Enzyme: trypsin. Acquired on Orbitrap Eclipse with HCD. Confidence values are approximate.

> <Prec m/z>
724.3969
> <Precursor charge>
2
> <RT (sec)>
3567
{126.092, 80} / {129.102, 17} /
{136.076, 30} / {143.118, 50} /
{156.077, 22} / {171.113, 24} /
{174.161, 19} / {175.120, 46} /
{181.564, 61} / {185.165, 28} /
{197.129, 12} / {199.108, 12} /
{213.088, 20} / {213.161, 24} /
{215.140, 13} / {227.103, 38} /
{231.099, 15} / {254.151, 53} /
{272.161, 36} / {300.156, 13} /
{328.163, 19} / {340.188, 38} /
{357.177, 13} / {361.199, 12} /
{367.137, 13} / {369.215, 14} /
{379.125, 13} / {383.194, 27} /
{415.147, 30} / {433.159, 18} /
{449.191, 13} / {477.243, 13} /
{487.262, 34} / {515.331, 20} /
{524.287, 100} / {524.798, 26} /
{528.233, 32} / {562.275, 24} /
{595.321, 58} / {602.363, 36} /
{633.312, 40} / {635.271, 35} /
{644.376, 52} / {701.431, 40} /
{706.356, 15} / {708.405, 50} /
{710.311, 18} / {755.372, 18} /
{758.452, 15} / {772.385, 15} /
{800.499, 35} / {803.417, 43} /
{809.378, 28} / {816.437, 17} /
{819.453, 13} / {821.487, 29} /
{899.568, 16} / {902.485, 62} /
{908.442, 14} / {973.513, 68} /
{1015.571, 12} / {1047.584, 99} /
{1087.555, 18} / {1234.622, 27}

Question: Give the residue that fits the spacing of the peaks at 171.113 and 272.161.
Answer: That is a gap of 101.048, so it matches threonine (T) (residue mass 101.048).

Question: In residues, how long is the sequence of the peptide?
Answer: 14 amino acid residues.

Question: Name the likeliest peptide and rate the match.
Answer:
  GITEPEIIAPVTAH 0.99

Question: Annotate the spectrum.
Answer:
| m/z | ion |
|---|---|
| 524.287 | y5+ |
| 1047.584 | y10+ |
| 595.321 | y6+ |
| 254.151 | b3-H2O+ |
| 143.118 | a2+ |
| 708.405 | y7+ |
| 340.188 | int. PEI |
| 272.161 | b3+ |
| 821.487 | y8+ |
| 383.194 | b4-H2O+ |
| 171.113 | b2+ |
| 156.077 | y1+ |
| 328.163 | y3+ |
| 369.215 | int. APVT |

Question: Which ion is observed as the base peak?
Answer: m/z 524.287 = y5+; the last 5 residues (PVTAH), charge 1+.